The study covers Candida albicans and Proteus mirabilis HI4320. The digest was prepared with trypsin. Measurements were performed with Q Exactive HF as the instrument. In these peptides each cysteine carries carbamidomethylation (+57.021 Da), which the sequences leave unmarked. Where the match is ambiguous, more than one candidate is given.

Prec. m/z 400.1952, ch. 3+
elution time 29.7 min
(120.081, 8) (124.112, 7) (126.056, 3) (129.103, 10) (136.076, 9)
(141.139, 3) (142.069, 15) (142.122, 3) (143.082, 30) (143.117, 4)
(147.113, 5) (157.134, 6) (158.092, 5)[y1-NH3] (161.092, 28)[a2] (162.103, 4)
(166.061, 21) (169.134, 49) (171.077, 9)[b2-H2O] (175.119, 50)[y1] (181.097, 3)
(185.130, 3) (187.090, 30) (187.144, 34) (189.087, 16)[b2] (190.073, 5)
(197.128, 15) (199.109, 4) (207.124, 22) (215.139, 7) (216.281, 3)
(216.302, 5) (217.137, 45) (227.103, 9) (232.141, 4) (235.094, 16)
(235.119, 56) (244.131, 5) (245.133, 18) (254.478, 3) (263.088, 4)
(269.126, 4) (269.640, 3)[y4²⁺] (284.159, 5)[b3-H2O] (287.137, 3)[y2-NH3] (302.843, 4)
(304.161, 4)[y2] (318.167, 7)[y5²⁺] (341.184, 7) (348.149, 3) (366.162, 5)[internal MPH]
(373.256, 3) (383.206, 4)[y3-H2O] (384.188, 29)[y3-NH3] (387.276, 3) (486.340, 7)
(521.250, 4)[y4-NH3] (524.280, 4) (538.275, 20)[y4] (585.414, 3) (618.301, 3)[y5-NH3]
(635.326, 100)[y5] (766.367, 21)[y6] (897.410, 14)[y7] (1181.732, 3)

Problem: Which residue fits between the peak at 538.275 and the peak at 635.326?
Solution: For a gap of 97.051, the match is proline (P), with residue mass 97.053.

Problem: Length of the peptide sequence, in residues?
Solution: Residue count: 10.

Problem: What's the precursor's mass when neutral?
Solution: The calculation (m/z − 1.00728) × 3 returns 1197.564 Da.

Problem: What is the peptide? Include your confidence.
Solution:
1) STIMMPHPER (99%)

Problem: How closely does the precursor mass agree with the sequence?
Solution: That is an error of +0.3 ppm, since the calculated m/z is 400.1951.

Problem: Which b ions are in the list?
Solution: b2.

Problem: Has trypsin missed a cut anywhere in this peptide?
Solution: No missed cleavages.